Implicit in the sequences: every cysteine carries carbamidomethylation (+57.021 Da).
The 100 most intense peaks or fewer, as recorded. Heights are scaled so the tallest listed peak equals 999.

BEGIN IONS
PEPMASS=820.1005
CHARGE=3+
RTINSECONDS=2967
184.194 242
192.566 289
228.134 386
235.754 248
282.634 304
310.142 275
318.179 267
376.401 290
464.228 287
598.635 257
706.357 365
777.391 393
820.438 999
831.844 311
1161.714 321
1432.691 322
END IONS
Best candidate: IATLEAVAEKIDEGQLALEGTMR
Posterior probability: 0.60
Could also be: other, 0.40
Neutral mass: 2457.280 Da
Annotated peaks:
* 464.228 = y4+
* 706.357 = y6+
* 777.391 = y7+
* 1432.691 = y13+

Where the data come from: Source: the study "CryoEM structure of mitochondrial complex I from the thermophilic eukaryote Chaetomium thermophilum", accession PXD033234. The sample was sourced from Thermochaetoides thermophila. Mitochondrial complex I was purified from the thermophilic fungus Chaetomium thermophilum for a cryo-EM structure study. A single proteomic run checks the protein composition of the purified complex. Recorded for this sample: material: purified mitochondrial complex I. Protease: trypsin. Instrument: Orbitrap Fusion Lumos; fragmentation: HCD.